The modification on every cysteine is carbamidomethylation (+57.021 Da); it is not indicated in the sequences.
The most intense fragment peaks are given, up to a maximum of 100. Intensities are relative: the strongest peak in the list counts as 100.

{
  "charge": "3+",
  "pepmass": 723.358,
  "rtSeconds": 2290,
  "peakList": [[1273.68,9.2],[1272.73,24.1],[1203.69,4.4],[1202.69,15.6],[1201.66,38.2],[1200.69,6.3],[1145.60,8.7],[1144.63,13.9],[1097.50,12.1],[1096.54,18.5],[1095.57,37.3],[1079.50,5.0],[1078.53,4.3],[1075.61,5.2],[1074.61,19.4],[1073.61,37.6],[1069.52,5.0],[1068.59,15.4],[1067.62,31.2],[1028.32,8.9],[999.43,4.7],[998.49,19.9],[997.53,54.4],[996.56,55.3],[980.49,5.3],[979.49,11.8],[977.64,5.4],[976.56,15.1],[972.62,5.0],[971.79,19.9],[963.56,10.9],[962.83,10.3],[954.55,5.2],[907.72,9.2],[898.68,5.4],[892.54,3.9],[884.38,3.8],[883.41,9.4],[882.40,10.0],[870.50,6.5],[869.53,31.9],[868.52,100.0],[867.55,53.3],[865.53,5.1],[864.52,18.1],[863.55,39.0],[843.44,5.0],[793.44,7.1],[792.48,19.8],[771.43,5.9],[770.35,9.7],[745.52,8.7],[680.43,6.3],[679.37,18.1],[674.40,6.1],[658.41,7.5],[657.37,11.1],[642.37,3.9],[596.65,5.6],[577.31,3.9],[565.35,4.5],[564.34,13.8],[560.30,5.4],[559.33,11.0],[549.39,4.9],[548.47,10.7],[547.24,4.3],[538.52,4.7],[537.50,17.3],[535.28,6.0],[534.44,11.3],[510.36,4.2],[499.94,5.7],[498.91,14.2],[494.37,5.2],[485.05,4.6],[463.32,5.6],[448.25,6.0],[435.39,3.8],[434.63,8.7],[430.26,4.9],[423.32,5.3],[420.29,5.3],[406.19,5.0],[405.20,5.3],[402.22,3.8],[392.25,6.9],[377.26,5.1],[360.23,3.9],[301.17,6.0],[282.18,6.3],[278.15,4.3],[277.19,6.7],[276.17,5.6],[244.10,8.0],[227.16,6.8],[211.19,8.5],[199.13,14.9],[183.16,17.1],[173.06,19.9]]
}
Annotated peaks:
y3: 392.25
y4: 463.32
y5: 564.34
y6: 679.37
y7: 792.48
y8: 863.55
y9: 976.56
y10: 1073.61
y10(2+): 537.50
y16(2+): 907.72
y17(2+): 971.79
y18(2+): 1028.32
b2: 227.16
b7: 882.40
b8: 996.56
b8(2+): 498.91
b9: 1095.57
b9(2+): 548.47
b8-NH3: 979.49
b9-NH3: 1078.53
b6 or b13(2+): 745.52
y5+i: 565.35
y6+i: 680.43
y7+i: 793.44
y8+i: 864.52
y9+i: 977.64
b8-NH3+i: 980.49
y10+i: 1074.61
b9+i: 1096.54
Sequence: ILQENFDNVPIALDTANMK and a sodium ion in place of a proton (+21.982 Da), position not fixed by the fragments [uncertain, 45%]; else LLQENFDNVPIALDTANMK, carrying a sodium ion in place of a proton (+21.982 Da) at an undetermined site [uncertain, 45%]
These differ only by I and L, which have the same mass.
Neutral mass: 2167.052 Da

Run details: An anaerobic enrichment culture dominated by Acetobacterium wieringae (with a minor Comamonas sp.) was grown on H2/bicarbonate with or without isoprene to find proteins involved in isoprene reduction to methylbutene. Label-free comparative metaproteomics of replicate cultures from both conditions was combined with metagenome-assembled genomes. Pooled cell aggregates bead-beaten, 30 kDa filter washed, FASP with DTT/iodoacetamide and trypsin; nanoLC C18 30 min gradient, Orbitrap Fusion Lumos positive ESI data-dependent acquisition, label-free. The sample: organism: enrichment culture (Acetobacterium wieringae and Comamonas sp.); material: cells; medium: H2/bicarbonate minimal medium; treatment: isoprene; time: 10 days. The protease used was trypsin. The instrument was Orbitrap Fusion Lumos, and the fragmentation method was HCD. Expect fragment mass errors of up to 0.5 m/z.